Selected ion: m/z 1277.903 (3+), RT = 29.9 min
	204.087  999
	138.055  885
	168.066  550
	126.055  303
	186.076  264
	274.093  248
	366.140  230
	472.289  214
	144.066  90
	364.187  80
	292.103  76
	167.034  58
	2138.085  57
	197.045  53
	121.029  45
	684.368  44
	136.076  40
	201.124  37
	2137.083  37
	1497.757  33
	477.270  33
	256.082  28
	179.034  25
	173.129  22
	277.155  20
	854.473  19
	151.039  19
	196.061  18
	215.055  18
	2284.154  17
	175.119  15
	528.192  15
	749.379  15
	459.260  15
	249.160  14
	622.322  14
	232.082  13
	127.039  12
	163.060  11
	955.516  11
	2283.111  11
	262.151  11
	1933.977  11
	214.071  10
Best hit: none found

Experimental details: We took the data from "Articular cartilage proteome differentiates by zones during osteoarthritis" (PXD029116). The sample analysed here came from Homo sapiens. Enzyme used for proteolysis: trypsin. Measurements were performed with Q Exactive as the instrument.